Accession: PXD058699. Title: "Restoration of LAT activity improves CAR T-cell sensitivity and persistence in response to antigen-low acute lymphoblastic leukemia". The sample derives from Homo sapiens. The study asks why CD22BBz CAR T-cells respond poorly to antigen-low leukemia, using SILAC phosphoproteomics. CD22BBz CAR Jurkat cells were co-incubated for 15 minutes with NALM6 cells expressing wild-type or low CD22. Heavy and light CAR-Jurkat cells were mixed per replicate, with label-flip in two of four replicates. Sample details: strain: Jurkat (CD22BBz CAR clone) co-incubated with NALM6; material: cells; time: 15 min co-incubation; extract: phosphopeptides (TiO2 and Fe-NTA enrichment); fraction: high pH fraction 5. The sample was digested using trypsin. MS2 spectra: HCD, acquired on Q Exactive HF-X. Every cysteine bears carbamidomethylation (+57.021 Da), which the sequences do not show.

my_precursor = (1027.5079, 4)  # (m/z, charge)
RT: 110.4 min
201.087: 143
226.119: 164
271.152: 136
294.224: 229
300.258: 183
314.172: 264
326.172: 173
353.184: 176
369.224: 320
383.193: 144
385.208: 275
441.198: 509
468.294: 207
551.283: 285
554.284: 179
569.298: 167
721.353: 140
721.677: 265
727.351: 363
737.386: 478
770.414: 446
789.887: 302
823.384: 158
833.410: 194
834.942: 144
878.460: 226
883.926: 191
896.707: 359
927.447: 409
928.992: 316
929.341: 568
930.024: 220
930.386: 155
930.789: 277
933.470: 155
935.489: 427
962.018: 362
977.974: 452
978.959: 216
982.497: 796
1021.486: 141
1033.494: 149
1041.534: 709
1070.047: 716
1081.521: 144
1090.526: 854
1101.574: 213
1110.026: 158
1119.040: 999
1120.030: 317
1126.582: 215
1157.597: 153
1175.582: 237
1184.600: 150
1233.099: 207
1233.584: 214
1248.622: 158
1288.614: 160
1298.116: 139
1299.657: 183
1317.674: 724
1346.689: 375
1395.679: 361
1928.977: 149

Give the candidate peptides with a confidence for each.
LAEAPSPAPTPSPTPVEDLGPQTSTSPGR[Label:13C(6)]LS[Phospho]PDFAEELR[Label:13C(6)]
Posterior probability: 0.85
Runners-up: LAEAPSPAPTPSPTPVEDLGPQTSTS[Phospho]PGR[Label:13C(6)]LSPDFAEELR[Label:13C(6)] (confidence 0.10)
The peaks do not settle the modification site.

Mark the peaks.
y2 at 294.224, y6 at 770.414, y8 at 982.497, y13^2 at 789.887, y14^2 at 833.410, y15^2 at 883.926, y16^2 at 927.447, y17^2 at 977.974, y19^2 at 1090.526, y19^3 at 727.351, y20^2 at 1119.040, y21^2 at 1175.582, y22^2 at 1233.099, y25^2 at 1395.679, y25^3 at 930.789, b3 at 314.172, b4 at 385.208, b6 at 569.298, b8 at 737.386, b10 at 935.489, b14 at 1317.674, y15-98^2 at 834.942, y16-98^2 at 878.460, y17-98^2 at 928.992, y18-17^2 at 1033.494, y19-98^2 at 1041.534, y19-18^2 at 1081.521, y20-98^2 at 1070.047, y20-18^2 at 1110.026, y21-98^2 at 1126.582, y23-98^2 at 1248.622, y23-18^2 at 1288.614, y25-98^2 at 1346.689, b6-18 at 551.283, b14-18 at 1299.657, int(AE) at 201.087, int(PQ) at 226.119, int(PVE) at 326.172, int(APSP) at 353.184, int(PTPS) at 383.193, int(PVED) at 441.198, int(PVEDL) at 554.284

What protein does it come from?
Isoform 1 of Protein scribble homolog (SCRIB, Q14160-1), residues 1536 to 1574 (other genes whose proteins hold it: 1).

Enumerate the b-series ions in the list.
b3, b4, b6, b8, b10 and b14.

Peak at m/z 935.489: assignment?
m/z 935.489 represents b10, namely the first 10 residues (LAEAPSPAPT), charge 1+.